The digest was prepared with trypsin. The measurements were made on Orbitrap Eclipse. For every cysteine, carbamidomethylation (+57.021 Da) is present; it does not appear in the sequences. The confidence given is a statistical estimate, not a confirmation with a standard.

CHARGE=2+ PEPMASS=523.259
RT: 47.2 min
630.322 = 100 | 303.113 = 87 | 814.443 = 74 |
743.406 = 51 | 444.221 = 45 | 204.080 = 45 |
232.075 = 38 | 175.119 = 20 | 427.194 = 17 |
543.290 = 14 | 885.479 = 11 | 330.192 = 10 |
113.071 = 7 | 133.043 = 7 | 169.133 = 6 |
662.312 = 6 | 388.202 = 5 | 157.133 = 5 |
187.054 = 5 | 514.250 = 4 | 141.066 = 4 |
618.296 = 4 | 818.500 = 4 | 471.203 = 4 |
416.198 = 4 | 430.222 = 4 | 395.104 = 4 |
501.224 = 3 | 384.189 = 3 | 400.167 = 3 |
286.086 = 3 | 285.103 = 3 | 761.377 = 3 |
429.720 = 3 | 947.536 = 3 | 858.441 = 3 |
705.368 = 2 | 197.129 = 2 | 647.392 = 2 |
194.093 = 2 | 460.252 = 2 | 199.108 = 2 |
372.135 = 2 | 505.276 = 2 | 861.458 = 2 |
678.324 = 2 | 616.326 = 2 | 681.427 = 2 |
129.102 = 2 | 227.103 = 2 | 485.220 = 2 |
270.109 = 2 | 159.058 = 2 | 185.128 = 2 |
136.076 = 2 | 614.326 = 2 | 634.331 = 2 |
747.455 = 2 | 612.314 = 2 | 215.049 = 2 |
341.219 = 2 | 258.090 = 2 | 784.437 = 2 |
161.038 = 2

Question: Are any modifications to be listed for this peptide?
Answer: No, none.

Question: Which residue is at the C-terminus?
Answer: The residue is arginine (R).

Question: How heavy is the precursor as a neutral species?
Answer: The calculation (m/z − 1.00728) × 2 returns 1044.503 Da.

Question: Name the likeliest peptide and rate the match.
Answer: CAAISVPGDR (confidence 99%)

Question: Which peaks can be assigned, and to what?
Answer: 630.322 [y6], 303.113 [b3], 814.443 [y8], 743.406 [y7], 444.221 [y4], 204.080 [a2], 232.075 [b2], 175.119 [y1], 427.194 [y4-NH3], 543.290 [y5], 885.479 [y9], 133.043 [a1], 169.133 [internal VP-CO], 388.202 [a4], 157.133 [internal AI-CO], 514.250 [precursor-H2O++], 416.198 [b4], 285.103 [b3-H2O], 197.129 [internal VP], 485.220 [b5-H2O], 270.109 [internal PGD], 185.128 [internal AI], 612.314 [y6-H2O]

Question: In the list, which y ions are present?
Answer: y1, y4, y5, y6, y7, y8 and y9.

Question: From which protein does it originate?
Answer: Long-chain-fatty-acid--AMP ligase FadD28 (fadD28, P9WQ59), residues 489 to 498.

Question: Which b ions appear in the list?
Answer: b2, b3 and b4.